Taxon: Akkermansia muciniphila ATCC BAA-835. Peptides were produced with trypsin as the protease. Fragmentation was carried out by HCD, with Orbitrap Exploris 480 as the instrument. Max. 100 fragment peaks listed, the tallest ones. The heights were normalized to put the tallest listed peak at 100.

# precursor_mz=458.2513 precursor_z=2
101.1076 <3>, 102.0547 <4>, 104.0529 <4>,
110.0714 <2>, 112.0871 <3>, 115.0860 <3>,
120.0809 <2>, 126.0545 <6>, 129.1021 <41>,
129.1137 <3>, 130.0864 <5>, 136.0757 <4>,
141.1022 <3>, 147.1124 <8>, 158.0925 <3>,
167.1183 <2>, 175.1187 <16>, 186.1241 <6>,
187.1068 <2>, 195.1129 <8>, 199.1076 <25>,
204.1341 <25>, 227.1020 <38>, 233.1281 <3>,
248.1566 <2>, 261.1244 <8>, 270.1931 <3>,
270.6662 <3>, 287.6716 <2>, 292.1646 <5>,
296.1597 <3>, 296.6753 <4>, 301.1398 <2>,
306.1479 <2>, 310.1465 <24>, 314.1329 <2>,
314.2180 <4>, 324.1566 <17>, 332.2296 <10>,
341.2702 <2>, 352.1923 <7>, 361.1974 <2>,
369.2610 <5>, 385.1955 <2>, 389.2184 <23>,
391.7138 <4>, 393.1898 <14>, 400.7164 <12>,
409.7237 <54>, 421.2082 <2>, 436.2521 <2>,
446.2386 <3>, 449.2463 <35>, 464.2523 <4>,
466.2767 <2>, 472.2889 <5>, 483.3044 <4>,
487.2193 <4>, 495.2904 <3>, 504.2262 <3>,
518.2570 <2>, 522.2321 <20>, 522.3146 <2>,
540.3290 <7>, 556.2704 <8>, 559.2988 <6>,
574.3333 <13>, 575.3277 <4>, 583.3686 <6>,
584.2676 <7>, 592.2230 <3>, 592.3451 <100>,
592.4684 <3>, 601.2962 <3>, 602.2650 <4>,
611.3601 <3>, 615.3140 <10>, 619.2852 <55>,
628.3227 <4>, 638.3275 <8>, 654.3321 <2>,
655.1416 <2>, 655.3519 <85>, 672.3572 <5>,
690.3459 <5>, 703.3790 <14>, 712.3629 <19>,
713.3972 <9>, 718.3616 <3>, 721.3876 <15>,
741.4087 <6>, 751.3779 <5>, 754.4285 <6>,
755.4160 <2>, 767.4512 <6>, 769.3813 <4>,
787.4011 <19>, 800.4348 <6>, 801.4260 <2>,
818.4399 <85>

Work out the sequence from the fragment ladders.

The precursor's neutral mass is 914.488 Da, given m/z 458.2513 and charge 2+.

The y series goes from the C-terminus, and its starting value is water plus a proton (19.018):
y1 147.1124: +128.0946 = K
y2 204.1341: +57.0217 = G
y3 332.2296: +128.0955 = K
y4 495.2904: +163.0608 = Y
y5 592.3451: +97.0547 = P
y6 721.3876: +129.0425 = E
y7 818.4399: +97.0523 = P
Gap between the last y ion and the whole peptide (MH+): 97.06 = P

b-ion ladder, read starting at the N-terminus, from a single proton (1.007):
b2 195.1129: +194.1056 = perhaps P + P
b3 324.1566: +129.0437 = E
b4 421.2082: +97.0516 = P
b5 584.2676: +163.0594 = Y
b6 712.3629: +128.0953 = K
b7 769.3813: +57.0184 = G
Gap between the last b ion and the whole peptide (MH+, less water): 128.10 = K

Spectrum assigned to PPEPYKGK (calc. 914.486 Da).

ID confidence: 0.99
Ion assignments: 101.1076 -> Imm-K | 102.0547 -> Imm-E | 129.1021 -> y1-H2O | 130.0864 -> y1-NH3 | 136.0757 -> Imm-Y | 147.1124 -> y1 | 167.1183 -> a2 | 186.1241 -> y2-H2O | 187.1068 -> y2-NH3 | 195.1129 -> b2 | 199.1076 -> internal-PE-CO | 204.1341 -> y2 | 227.1020 -> internal-PE | 233.1281 -> internal-PY-CO | 261.1244 -> internal-PY | 292.1646 -> internal-YK | 296.1597 -> a3 | 296.6753 -> y5^2+ | 306.1479 -> b3-H2O | 314.2180 -> y3-H2O | 324.1566 -> b3 | 332.2296 -> y3 | 352.1923 -> y6-H2O^2+ | 361.1974 -> y6^2+ | 385.1955 -> b7^2+ | 389.2184 -> internal-PYK | 400.7164 -> y7-H2O^2+ | 409.7237 -> y7^2+ | 421.2082 -> b4 | 446.2386 -> internal-PYKG | 449.2463 -> p-H2O^2+ | 487.2193 -> internal-PEPY | 495.2904 -> y4 | 518.2570 -> internal-EPYK | 584.2676 -> b5 | 592.3451 -> y5 | 615.3140 -> internal-PEPYK | 703.3790 -> y6-H2O | 712.3629 -> b6 | 721.3876 -> y6 | 751.3779 -> b7-H2O | 769.3813 -> b7 | 800.4348 -> y7-H2O | 818.4399 -> y7